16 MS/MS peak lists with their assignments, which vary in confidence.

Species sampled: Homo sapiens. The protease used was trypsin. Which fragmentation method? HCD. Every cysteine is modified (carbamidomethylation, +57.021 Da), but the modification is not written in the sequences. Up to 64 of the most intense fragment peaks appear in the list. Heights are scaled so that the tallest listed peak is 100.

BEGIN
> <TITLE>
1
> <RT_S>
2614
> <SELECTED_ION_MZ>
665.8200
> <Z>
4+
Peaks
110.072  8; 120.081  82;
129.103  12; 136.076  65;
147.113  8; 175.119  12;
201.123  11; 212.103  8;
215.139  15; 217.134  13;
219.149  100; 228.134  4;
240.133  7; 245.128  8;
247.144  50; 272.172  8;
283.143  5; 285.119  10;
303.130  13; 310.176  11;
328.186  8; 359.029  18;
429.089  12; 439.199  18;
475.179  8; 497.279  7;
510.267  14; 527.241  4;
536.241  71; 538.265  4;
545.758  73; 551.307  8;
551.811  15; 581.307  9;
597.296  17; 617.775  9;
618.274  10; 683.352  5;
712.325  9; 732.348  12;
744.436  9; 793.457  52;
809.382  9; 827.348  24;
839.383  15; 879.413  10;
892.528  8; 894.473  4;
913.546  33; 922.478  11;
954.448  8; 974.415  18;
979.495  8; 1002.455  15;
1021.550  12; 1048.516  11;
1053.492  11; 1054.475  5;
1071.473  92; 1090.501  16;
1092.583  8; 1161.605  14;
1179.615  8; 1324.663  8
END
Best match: FVLSGN(+0.98)LHGGSVVASYPFDDSPEHK (80%); FVLSGNLHGGSVVASYPFDDSPEHK selected as M+1 (10%)
Ions assigned (best match):
ion	m/z
immonium H	110.072
immonium F	120.081
y1-H2O	129.103
immonium Y	136.076
y1	147.113
int(LS)	201.123
int(PF-CO)	217.134
a2	219.149
int(PF)	245.128
b2	247.144
int(PFDD)	475.179
y4	510.267
y9-H2O^2	527.241
y9^2	536.241
y5	597.296
y10^2	617.775
y10^2 13C	618.274
y6	712.325
y7	827.348
y15^2	839.383
y8	974.415
b11-NH3	1053.492
y9	1071.473

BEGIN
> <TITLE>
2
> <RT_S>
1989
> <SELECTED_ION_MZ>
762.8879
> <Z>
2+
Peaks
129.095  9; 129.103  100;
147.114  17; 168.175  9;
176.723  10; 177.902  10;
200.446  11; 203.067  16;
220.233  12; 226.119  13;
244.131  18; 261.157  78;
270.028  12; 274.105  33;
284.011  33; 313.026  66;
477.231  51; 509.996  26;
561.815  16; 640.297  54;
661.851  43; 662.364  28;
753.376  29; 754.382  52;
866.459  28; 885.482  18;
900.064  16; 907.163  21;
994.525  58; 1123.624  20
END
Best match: SDAEKQLLYSENK (99%)
Ions assigned:
ion	m/z
y1-H2O	129.103
y1	147.114
b2	203.067
y2-NH3	244.131
y2	261.157
b3	274.105
y4	477.231
y9^2	561.815
y5	640.297
y11^2	661.851
y6	753.376
precursor-NH3^2	754.382
y7	866.459
b8	885.482
y8	994.525

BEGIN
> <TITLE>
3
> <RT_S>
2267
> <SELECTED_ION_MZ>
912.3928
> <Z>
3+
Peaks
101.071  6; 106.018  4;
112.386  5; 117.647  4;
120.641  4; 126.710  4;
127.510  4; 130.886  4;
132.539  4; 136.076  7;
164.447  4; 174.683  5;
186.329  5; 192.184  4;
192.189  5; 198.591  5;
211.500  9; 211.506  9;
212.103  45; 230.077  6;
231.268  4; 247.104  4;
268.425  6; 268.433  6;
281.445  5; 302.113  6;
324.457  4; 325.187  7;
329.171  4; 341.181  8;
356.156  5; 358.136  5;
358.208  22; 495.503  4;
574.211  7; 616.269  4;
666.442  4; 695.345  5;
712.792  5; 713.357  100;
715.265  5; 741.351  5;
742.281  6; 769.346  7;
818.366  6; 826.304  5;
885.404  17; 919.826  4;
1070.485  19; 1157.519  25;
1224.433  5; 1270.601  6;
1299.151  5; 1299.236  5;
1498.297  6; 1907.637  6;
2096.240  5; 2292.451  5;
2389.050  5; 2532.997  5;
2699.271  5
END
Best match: NDQDTWDYTNPNLSGQGDPGSNPNK selected as M+1 (90%)
Ions assigned:
ion	m/z
immonium Q	101.071
immonium Y	136.076
int(NP)	212.103
b2	230.077
int(WD)	302.113
int(PNL)	325.187
y3-NH3	341.181
int(PGSN)	356.156
b3	358.136
y3	358.208
b5	574.211
y7-H2O	695.345
y7	713.357
y15^2	741.351
b6-H2O	742.281
y9	885.404
y11	1070.485
y12	1157.519
y13	1270.601

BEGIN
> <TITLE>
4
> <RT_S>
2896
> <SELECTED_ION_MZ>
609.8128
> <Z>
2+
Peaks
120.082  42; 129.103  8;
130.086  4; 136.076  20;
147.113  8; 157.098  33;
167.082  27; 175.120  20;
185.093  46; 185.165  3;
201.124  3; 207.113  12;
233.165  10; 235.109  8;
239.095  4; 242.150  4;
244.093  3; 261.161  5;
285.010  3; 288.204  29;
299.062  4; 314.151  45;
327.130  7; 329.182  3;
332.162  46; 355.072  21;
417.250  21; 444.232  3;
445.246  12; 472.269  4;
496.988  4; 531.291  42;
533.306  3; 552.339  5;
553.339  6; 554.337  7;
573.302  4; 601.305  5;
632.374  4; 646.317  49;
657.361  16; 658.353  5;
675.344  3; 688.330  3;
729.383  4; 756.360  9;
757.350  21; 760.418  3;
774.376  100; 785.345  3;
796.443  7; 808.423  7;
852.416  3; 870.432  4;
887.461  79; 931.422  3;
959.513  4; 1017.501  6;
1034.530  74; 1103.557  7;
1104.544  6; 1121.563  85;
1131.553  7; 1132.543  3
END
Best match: PSFLQDNELR (99%)
Ions assigned:
ion	m/z
immonium F	120.082
a2	157.098
b2-H2O	167.082
y1	175.120
b2	185.093
int(SF-CO)	207.113
int(FL-CO)	233.165
int(SF)	235.109
int(LQ)	242.150
int(QD)	244.093
int(FL)	261.161
y2	288.204
b3-H2O	314.151
b3	332.162
y3	417.250
y7^2	444.232
b4	445.246
y4	531.291
b5	573.302
y5	646.317
b6	688.330
y6-H2O	756.360
y6-NH3	757.350
y6	774.376
b7-NH3	785.345
y7-NH3	870.432
y7	887.461
b8	931.422
y8-NH3	1017.501
y8	1034.530
y9-H2O	1103.557
y9-NH3	1104.544
y9	1121.563

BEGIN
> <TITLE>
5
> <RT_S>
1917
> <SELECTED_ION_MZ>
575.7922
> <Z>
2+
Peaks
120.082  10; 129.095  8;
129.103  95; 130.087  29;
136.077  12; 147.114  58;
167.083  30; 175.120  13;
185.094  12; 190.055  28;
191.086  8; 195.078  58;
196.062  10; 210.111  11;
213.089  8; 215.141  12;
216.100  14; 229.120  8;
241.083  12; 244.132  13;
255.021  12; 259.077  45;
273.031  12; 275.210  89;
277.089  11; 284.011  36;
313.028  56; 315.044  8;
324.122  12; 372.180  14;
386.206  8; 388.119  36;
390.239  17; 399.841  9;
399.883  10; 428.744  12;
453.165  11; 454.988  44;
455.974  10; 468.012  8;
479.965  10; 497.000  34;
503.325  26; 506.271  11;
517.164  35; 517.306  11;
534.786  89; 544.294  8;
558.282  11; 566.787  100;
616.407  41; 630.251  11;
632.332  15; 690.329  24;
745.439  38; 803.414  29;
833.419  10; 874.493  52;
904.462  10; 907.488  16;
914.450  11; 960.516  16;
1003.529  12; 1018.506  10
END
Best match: EM(+15.99)EELLDKK (99%)
Ions assigned:
ion	m/z
y1-H2O	129.103
y1-NH3	130.087
y1	147.114
b2-CH4SO	213.089
b2-H2O	259.077
y2	275.210
b2	277.089
int(EEL)	372.180
b3-H2O	388.119
y3	390.239
y7-H2O^2	428.744
y4	503.325
b4-H2O	517.164
precursor-H2O^2	566.787
y5	616.407
b5-H2O	630.251
y6	745.439
y7	874.493
y8-H2O	1003.529

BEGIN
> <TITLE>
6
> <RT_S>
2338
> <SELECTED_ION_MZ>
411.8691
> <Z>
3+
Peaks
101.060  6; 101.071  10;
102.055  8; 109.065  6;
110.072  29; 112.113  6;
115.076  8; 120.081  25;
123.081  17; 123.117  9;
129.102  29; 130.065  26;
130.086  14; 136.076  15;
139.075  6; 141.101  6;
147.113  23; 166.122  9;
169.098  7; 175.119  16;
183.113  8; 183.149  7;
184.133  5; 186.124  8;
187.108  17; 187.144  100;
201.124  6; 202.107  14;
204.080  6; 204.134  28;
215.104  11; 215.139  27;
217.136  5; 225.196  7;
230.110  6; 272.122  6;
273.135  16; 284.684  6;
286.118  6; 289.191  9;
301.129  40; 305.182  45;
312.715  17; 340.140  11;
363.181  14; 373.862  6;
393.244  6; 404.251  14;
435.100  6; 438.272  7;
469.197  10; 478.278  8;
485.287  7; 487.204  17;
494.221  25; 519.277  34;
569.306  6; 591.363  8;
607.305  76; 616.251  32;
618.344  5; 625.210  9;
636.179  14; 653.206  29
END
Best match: HYWEVDVTGK (99%)
Ions assigned:
ion	m/z
immonium E	102.055
immonium H	110.072
y1-H2O	129.102
y1-NH3	130.086
immonium Y	136.076
y1	147.113
y2-H2O	186.124
y2-NH3	187.108
y2	204.134
a2	273.135
b2	301.129
y3	305.182
y4	404.251
b3-H2O	469.197
b3	487.204
y5	519.277
b4	616.251
y6	618.344

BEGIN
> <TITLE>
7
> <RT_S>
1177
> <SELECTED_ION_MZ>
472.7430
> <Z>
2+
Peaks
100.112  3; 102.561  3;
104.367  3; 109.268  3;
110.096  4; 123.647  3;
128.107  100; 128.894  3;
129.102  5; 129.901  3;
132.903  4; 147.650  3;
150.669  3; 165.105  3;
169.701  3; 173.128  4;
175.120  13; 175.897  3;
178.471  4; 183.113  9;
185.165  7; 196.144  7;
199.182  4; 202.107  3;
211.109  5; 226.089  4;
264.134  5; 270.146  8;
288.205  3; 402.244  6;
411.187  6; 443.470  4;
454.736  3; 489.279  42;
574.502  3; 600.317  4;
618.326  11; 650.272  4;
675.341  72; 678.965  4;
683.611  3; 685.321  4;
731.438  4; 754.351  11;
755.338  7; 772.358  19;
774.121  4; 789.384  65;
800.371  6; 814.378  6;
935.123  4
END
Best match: (+42.01)-LNGESNLR (99%)
Ions assigned:
ion	m/z
a1	128.107
y1	175.120
b2	270.146
y2	288.205
y3	402.244
y4	489.279
y5-H2O	600.317
y5	618.326
y6	675.341
y7-NH3	772.358
y7	789.384

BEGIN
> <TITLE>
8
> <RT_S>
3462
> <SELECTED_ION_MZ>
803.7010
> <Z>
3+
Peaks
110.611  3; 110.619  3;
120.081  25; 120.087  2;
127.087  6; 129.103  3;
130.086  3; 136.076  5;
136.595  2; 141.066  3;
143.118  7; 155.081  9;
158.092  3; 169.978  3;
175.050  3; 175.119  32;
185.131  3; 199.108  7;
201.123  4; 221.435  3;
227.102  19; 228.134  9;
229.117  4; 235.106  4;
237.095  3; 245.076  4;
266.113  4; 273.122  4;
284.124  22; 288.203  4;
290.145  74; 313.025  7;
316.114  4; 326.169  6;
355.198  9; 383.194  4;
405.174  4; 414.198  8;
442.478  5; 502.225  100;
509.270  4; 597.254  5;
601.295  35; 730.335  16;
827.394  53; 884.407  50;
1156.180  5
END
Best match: GLFDFMLEDEASGIGPEVPDDR (90%)
Ions assigned:
ion	m/z
immonium F	120.081
int(GP-CO)	127.087
a2	143.118
int(GP)	155.081
y1-NH3	158.092
y1	175.119
int(PE-CO)	199.108
int(EV-CO)	201.123
int(PE)	227.102
int(GIG)	228.134
int(EV)	229.117
int(ED)	245.076
int(GPE-H2O)	266.113
y2-NH3	273.122
int(GPE)	284.124
y2	290.145
int(DEA)	316.114
int(PEV)	326.169
int(GPEV)	383.194
y3	405.174
y7^2	414.198
y4	502.225
y5	601.295
y6	730.335
y7	827.394
y8	884.407

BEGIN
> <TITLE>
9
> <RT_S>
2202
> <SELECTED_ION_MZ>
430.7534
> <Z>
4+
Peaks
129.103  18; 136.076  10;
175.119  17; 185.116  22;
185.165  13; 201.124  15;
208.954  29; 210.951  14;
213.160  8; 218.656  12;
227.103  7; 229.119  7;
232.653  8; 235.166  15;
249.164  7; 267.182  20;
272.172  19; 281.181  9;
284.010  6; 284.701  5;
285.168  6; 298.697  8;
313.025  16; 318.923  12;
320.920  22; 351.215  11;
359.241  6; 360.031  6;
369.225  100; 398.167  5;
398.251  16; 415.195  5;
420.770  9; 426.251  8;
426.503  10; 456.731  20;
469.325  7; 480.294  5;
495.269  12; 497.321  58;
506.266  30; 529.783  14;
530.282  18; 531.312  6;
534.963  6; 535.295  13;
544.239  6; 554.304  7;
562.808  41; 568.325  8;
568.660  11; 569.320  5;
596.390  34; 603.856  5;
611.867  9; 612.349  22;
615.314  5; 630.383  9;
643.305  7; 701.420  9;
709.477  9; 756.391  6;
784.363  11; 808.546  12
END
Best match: QRLVVLVKDNGEPPR (99%)
Ions assigned:
ion	m/z
y1	175.119
y3^2	185.116
int(LV-CO)	185.165
int(LV)	213.160
int(EP)	227.103
b4^2	249.164
y2	272.172
b2	285.168
b5^2	298.697
y3-H2O	351.215
y3	369.225
int(NGEP)	398.167
b3	398.251
int(KDNG)	415.195
precursor-H2O^4	426.251
precursor-H2O^4 13C	426.503
y8^2	456.731
a4	469.325
b4-NH3	480.294
b4	497.321
y9^2	506.266
y14^3	531.312
y10^2	562.808
b5	596.390
b11^2	611.867
b6	709.477
y7	784.363
b7	808.546

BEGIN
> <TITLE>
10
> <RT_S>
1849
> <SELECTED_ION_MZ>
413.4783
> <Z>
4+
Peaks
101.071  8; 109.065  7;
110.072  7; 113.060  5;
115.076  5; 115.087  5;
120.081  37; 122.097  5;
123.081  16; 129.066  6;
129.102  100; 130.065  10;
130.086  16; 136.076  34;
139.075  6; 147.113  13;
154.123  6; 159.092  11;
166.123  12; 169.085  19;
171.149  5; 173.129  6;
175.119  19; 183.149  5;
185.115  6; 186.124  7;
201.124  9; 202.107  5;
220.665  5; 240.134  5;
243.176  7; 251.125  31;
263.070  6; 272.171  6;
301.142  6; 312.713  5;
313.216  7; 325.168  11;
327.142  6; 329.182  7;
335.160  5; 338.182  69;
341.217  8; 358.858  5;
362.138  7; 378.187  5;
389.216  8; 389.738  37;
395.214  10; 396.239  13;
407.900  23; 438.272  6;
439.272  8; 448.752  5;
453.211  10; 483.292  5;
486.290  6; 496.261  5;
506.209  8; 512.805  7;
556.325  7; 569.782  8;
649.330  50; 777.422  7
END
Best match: IKATVM(+15.99)DVKPVDYR (99%)
Ions assigned:
ion	m/z
immonium Y	136.076
y1	175.119
y5^2	325.168
y2	338.182
int(VM(+15.99)D)	362.138
y6^2	389.216
y3	453.211
y8^2	496.261
y9^2	569.782
y5	649.330
y6	777.422

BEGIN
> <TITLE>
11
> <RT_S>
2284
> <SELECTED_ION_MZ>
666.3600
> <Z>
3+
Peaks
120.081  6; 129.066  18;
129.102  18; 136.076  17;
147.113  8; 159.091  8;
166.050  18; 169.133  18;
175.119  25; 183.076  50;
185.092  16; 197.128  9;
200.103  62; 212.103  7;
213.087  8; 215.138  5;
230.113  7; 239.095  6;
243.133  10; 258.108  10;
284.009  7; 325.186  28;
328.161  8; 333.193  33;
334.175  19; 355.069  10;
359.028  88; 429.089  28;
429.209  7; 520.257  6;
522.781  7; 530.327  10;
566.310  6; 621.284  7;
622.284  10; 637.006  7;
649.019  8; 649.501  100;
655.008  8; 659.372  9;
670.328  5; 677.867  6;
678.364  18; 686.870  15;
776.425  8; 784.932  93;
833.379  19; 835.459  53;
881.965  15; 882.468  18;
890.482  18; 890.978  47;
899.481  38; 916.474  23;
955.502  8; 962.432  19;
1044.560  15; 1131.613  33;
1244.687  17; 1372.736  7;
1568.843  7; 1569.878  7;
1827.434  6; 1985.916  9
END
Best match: AQQTPVQLSKEQEELIR (99%)
Ions assigned:
ion	m/z
int(PV-CO)	169.133
y1	175.119
b2-NH3	183.076
int(PV)	197.128
b2	200.103
int(QT-H2O)	212.103
int(EL-CO)	215.138
int(QT)	230.113
int(EL)	243.133
int(EQ)	258.108
int(PVQ)	325.186
b3	328.161
b4	429.209
y8^2	522.781
y4	530.327
y9^2	566.310
y5	659.372
y11-H2O^2	677.867
y11-NH3^2	678.364
y11^2	686.870
y13-NH3^2	776.425
y13^2	784.932
y14^2	835.459
y15-H2O^2	890.482
y15-NH3^2	890.978
y15^2	899.481
y7	916.474
y8	1044.560
y9	1131.613
y10	1244.687
y11	1372.736
y13	1568.843

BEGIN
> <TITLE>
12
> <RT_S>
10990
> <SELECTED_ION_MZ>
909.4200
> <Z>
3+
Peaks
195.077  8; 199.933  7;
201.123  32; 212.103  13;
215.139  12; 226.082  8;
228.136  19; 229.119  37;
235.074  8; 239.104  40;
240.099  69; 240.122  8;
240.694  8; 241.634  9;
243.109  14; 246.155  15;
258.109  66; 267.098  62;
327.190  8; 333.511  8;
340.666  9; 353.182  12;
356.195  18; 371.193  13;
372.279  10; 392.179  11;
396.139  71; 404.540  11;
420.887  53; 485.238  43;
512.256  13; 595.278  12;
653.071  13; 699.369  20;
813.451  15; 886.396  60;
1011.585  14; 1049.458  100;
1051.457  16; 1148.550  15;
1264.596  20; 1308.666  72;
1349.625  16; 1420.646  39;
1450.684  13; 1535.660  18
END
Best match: EQINQLTSYIDASNVYGSTEHEAR selected as M+1 (65%); EQINQ(+0.98)LTSYIDASNVYGSTEHEAR (15%); EQIN(+0.98)QLTSYIDASNVYGSTEHEAR (10%)
Ions assigned (best match):
ion	m/z
int(ID-CO)	201.123
int(LT)	215.139
int(IN)	228.136
int(ID)	229.119
b2-H2O	240.099
int(NQ)	243.109
y2	246.155
b2	258.109
b3-H2O	353.182
int(QIN)	356.195
b3	371.193
int(YID)	392.179
b4	485.238
y4	512.256
b5-H2O	595.278
y8	886.396
y9	1049.458
y10	1148.550
y12	1349.625
y13	1420.646
y14	1535.660

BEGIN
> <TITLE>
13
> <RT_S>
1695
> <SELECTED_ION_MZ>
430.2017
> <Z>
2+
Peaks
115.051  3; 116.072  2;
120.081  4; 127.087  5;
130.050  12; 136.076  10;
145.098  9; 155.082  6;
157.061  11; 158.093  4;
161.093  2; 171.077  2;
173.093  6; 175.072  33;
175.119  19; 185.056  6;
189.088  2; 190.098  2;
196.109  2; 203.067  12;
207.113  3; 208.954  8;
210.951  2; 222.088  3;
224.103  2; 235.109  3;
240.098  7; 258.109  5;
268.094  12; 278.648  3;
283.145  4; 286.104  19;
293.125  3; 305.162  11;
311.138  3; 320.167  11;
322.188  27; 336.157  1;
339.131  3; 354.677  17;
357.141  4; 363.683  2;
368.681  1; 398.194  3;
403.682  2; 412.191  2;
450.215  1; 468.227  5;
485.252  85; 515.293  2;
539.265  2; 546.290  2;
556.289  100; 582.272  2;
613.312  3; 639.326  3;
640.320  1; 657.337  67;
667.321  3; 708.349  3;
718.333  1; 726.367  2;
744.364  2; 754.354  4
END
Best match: N(+0.98)STAYFR (99%)
Ions assigned:
ion	m/z
immonium F	120.081
immonium Y	136.076
int(TA-CO)	145.098
int(TA-H2O)	155.082
y1-NH3	158.093
int(ST-CO)	161.093
int(ST-H2O)	171.077
int(TA)	173.093
a2	175.072
y1	175.119
b2-H2O	185.056
int(ST)	189.088
b2	203.067
int(AY-CO)	207.113
int(AY)	235.109
y4^2	278.648
int(YF-CO)	283.145
b3-H2O	286.104
y2-NH3	305.162
int(YF)	311.138
y5-H2O^2	320.167
y2	322.188
int(TAY)	336.157
b4-H2O	357.141
y6-H2O^2	363.683
y3-NH3	468.227
y3	485.252
y4-NH3	539.265
y4	556.289
y5-H2O	639.326
y5	657.337
y6	744.364

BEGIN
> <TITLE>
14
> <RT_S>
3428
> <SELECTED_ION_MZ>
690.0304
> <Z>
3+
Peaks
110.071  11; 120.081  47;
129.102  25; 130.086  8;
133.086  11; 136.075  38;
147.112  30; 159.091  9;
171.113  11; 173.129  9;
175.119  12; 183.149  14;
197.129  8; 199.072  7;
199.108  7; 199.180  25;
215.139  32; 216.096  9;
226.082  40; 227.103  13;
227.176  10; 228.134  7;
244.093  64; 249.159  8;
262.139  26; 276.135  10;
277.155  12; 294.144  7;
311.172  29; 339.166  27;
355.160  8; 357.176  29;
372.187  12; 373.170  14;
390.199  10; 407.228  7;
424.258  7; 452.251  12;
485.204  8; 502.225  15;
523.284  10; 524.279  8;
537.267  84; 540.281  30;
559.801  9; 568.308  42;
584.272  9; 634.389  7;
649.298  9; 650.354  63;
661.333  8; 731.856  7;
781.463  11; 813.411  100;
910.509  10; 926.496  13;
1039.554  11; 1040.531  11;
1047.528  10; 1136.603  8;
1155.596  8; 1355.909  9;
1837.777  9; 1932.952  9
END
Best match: ENIIAVATTNNLYIFQDK selected as M+1 (90%)
Ions assigned:
ion	m/z
immonium F	120.081
y1-H2O	129.102
y1-NH3	130.086
immonium Y	136.075
y1	147.112
int(AV)	171.113
int(II-CO)	199.180
a2	216.096
b2-H2O	226.082
int(II)	227.176
int(NI)	228.134
b2	244.093
int(LY-CO)	249.159
y2	262.139
int(FQ)	276.135
int(LY)	277.155
b3-H2O	339.166
b3	357.176
y3-H2O	372.187
y3-NH3	373.170
y3	390.199
b4-H2O	452.251
b5-H2O	523.284
y4	537.267
y5	650.354
y6	813.411
y7	926.496
y8	1040.531

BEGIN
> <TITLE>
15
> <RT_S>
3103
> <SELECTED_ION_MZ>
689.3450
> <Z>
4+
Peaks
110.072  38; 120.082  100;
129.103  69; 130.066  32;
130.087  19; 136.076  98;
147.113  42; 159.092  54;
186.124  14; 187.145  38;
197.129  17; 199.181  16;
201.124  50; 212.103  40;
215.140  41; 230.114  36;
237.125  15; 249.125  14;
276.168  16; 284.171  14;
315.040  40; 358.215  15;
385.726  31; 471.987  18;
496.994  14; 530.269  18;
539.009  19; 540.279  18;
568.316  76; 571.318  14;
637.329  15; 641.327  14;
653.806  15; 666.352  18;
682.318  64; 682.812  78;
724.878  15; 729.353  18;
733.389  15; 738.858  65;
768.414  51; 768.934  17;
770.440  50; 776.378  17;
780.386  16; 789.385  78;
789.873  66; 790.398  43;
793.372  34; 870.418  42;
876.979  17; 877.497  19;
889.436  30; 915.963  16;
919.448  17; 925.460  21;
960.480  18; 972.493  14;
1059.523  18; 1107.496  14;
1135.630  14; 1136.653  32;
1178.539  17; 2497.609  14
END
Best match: YTLNNWLATVTLGQAGMHATYYHK selected as M+1 (85%)
Ions assigned:
ion	m/z
immonium H	110.072
y1-H2O	129.103
y1-NH3	130.087
immonium Y	136.076
y1	147.113
immonium W	159.092
a2	237.125
y2	284.171
y11^2	653.806
y12^2	682.318
y13^2	738.858
y14-H2O^2	780.386
y14^2	789.385
y16^2	889.436
y17-H2O^2	915.963
y7	919.448
y18-H2O^2	972.493
b9-H2O	1059.523
y9	1107.496
y10	1178.539

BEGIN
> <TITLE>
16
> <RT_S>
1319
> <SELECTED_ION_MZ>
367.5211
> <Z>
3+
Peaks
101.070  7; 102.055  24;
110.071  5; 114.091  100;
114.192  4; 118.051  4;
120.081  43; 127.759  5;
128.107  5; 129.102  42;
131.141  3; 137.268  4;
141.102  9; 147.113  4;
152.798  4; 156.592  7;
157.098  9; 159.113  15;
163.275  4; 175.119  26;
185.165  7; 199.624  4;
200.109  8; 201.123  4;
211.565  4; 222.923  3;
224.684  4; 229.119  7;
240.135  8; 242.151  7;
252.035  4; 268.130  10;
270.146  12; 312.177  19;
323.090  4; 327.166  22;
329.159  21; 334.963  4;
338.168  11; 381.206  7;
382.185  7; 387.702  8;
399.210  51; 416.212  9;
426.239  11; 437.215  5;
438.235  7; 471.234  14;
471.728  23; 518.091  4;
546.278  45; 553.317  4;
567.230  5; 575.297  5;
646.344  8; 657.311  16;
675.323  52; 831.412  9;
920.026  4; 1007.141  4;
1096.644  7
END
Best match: (+42.01)-VQGVEFSHR (99%)
Ions assigned:
ion	m/z
immonium Q	101.070
immonium E	102.055
immonium H	110.071
a1	114.091
immonium F	120.081
int(GV-CO)	129.102
y2^2	156.592
int(GV)	157.098
y1	175.119
y3^2	200.109
int(VE-CO)	201.123
int(VE)	229.119
a2	242.151
b2	270.146
y2	312.177
b3	327.166
y5-H2O^2	329.159
y5^2	338.168
y3-H2O	381.206
y3-NH3	382.185
y6^2	387.702
y3	399.210
y7^2	416.212
b4	426.239
y8-H2O^2	471.234
y8-NH3^2	471.728
y4	546.278
y5-H2O	657.311
y5	675.323
y7	831.412